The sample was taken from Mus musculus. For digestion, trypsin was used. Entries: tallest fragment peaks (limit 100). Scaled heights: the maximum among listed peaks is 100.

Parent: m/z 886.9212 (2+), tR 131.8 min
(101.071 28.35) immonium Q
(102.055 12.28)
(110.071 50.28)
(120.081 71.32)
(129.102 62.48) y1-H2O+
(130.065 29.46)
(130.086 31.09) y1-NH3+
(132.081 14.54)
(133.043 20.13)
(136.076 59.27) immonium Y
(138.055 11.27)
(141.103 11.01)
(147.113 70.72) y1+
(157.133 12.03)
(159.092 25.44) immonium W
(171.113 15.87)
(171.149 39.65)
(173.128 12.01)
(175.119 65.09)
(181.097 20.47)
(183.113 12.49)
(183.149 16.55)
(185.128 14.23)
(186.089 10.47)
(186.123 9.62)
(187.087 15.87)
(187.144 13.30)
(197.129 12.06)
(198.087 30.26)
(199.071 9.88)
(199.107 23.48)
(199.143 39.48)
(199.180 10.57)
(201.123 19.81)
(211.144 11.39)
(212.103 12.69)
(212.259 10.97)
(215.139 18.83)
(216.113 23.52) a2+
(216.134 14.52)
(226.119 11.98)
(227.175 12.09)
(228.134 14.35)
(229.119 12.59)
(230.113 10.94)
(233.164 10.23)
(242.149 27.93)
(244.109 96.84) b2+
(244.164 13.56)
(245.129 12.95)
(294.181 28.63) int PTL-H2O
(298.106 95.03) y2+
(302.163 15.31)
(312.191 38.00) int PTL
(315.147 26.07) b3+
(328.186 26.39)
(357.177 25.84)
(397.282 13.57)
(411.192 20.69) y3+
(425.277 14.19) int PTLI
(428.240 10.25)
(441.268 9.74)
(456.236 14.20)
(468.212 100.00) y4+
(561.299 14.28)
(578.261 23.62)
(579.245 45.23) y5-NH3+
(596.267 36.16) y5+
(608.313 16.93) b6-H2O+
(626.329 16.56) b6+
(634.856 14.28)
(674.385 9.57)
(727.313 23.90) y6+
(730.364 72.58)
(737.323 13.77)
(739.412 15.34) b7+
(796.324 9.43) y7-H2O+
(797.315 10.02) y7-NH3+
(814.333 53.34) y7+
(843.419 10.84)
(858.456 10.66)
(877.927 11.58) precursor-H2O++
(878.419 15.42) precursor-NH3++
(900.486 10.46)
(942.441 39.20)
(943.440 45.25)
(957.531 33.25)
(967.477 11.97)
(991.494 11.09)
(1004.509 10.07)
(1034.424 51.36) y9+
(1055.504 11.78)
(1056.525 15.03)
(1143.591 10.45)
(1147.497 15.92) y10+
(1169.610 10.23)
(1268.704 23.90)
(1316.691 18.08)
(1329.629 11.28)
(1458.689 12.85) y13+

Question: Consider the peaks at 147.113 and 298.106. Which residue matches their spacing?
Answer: The gap amounts to 150.993; the matching residue is cysteine (C) with trioxidation at residue mass 150.994.

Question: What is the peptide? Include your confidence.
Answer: GWAPTLIGYSMQGLC(+47.98)K
Conf.: 0.90

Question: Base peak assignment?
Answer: m/z 468.212 is assigned as y4+, that is, the last 4 residues (GLCK), charge 1+.